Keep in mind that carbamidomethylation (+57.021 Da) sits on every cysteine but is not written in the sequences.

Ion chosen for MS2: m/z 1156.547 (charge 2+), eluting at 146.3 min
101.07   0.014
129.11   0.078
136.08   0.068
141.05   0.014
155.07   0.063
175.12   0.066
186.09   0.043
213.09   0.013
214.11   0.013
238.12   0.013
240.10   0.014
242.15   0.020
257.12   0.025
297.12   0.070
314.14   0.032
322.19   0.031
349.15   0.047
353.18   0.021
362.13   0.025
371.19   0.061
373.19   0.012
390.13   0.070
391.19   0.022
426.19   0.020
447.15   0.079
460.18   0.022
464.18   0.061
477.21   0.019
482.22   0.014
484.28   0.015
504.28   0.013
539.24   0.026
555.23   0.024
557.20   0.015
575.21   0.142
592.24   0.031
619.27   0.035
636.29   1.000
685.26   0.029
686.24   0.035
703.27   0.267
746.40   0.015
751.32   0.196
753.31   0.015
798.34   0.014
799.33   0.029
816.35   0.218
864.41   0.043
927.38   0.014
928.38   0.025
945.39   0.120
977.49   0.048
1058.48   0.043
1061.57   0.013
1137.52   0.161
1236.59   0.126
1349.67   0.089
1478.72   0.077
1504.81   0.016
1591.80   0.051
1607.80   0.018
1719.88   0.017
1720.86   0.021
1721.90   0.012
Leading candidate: EDYGQQLEIVCLIDPGCFR (strong)
Theoretical neutral mass: 2311.0613 Da
Taxon: Homo sapiens
Specificity: one end was not made by the enzyme
Stretches of unproven order: E1-Q6
Identified fragments: 101.07 [immonium Q], 136.08 [immonium Y], 175.12 [y1], 186.09 [GQ internal], 213.09 [DP internal], 242.15 [QL internal], 257.12 [QQ internal], 314.14 [GQQ internal], 322.19 [y2], 349.15 [YGQ internal], 353.18 [QLE-H2O internal], 371.19 [QLE internal], 373.19 [IVC internal], 390.13 [b3-H2O], 447.15 [b4-H2O], 464.18 [DYGQ internal], 477.21 [YGQQ internal], 482.22 [y3], 484.28 [QLEI internal], 539.24 [y4], 575.21 [b5-H2O], 619.27 [y5-NH3], 636.29 [y5], 703.27 [b6-H2O], 751.32 [y6], 816.35 [b7-H2O], 864.41 [y7], 945.39 [b8-H2O], 977.49 [y8], 1058.48 [b9-H2O], 1137.52 [y9], 1236.59 [y10], 1349.67 [y11], 1478.72 [y12], 1591.80 [y13]

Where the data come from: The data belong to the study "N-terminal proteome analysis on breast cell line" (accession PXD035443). Source species: Homo sapiens. The study profiles protein N-termini (N-terminome) to find substrates affected by ATE1 (arginyltransferase) knockdown in breast cells. An immortalized breast epithelial cell line (HMEC) and a breast cancer cell line (T47D) were used, and N-terminal peptides were enriched and fractionated before LC-MS/MS. The digest was prepared with trypsin. The mass spectrometer used was Q Exactive, with HCD as the fragmentation method.